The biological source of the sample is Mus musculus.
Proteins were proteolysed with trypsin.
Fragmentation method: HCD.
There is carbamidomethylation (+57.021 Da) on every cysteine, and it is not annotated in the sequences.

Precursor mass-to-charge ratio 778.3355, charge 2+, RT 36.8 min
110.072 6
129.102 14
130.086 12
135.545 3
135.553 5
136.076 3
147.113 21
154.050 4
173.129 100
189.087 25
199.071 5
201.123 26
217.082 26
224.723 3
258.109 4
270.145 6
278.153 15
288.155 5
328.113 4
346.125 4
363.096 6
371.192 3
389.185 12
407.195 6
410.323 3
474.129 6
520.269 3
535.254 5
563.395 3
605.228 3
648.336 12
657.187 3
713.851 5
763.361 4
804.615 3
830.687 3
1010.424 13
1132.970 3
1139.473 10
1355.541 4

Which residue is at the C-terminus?
Lysine, written K.

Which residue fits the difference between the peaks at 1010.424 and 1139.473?
The gap equals 129.049 and corresponds to glutamate (E), which has a residue mass of 129.043.

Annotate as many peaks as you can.
129.102: y1-H2O | 130.086: y1-NH3 | 147.113: y1 | 173.129: a2 | 189.087: int(SE-CO) | 199.071: int(SE-H2O) | 201.123: b2 | 217.082: int(SE) | 258.109: int(QE) | 270.145: b3-H2O | 278.153: y2 | 288.155: b3 | 328.113: int(SEE-H2O) | 346.125: int(SEE) | 363.096: int(SCD) | 371.192: int(LQE) | 389.185: y3-H2O | 407.195: y3 | 535.254: y4 | 648.336: y5 | 763.361: y6 | 1010.424: y8 | 1139.473: y9 | 1355.541: y11

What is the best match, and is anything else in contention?
SLSEESCDLQEMK [99%]

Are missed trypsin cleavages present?
No, none.